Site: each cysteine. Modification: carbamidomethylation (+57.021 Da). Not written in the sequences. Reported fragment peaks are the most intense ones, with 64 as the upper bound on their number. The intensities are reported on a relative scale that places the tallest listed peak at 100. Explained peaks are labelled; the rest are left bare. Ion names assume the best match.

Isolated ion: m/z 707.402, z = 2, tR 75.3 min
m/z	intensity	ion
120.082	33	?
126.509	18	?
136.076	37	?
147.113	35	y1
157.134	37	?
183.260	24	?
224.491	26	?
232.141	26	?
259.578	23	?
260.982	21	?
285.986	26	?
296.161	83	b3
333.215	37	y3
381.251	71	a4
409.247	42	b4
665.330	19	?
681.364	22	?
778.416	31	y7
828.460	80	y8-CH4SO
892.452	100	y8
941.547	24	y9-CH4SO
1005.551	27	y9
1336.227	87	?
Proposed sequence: (pyro)-QLALLNAM(ox)NLSVK - good, 90%
Molecular formula: C62H108N16O19S; Bond coverage: 6 of 12; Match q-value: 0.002; From protein: Coatomer subunit alpha (SMACR_03535, A0A8S8ZZB5); Residues: 1105-1117; Neutral mass: 1412.789 Da

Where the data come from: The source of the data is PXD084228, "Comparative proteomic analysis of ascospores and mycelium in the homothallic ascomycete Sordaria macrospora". Source species: Sordaria macrospora. Experimental condition: genotype: wild type; medium: SWG medium. Digestion enzyme: trypsin. Setup: Q Exactive HF, HCD.